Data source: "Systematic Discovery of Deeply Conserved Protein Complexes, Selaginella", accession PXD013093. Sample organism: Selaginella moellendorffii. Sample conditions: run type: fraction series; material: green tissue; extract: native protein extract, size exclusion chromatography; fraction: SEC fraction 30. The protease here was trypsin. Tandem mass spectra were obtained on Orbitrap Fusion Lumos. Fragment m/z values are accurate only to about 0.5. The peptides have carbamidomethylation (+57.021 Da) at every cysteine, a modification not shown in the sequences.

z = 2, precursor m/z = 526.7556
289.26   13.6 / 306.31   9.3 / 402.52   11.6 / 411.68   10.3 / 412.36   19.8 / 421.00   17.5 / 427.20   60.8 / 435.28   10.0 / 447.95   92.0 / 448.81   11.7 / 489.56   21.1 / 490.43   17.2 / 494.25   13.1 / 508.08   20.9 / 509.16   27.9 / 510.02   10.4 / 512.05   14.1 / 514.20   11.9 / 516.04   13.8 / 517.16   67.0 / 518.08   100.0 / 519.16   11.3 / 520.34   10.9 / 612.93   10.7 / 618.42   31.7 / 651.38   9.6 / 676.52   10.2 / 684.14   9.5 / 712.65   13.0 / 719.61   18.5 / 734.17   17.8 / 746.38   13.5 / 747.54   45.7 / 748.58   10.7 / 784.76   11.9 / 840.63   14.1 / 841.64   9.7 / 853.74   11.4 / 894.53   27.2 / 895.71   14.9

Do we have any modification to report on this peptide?
No modifications to list.

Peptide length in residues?
Peptide length = 10 residues.

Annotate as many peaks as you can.
289.26	y3+
618.42	y6+
747.54	y7+
894.53	y8+
447.95	y8++
306.31	b3+
435.28	b4+
651.38	b6+
746.38	b7-H2O+
518.08	prec-H2O++
748.58	y7+ M+1
895.71	y8+ M+1

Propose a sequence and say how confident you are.
  SAFEESIGGR, 0.99